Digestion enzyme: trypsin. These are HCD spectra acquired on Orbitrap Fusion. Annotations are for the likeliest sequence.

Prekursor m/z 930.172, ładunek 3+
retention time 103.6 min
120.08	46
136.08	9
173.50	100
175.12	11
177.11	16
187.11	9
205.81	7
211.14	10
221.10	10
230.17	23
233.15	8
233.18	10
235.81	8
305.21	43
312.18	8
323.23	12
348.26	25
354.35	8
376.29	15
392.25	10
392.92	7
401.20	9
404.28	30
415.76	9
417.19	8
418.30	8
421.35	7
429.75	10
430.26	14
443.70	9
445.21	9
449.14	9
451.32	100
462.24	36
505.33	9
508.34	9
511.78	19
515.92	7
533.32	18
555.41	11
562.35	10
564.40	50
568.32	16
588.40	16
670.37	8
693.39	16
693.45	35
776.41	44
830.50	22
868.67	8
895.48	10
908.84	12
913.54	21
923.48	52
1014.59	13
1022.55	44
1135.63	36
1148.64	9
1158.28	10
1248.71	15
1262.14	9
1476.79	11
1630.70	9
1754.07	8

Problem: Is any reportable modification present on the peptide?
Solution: Yes. Modification(s): a TMTpro tag on the N-terminus, oxidation on M14 and a TMTpro tag on K18.

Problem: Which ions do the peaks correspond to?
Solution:
120.08 immonium F
305.21 tag ion
376.29 a1+
404.28 b1+
415.76 y4++
451.32 y1+
505.33 a2+
533.32 b2+
564.40 y2+
693.45 y3+
776.41 b4+
830.50 y4+
895.48 a5+
908.84 precursor-CH4SO+++
913.54 y5-CH4SO+
923.48 b5+
1014.59 y6-CH4SO+
1022.55 b6+
1135.63 b7+
1248.71 b8+

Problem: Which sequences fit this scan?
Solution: [+304.2071]-VEENFVILFSDLTM[+15.9949]HELK[+304.2071]
Confidence: high, 99%

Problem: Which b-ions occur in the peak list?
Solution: b1, b2, b4, b5, b6, b7 and b8.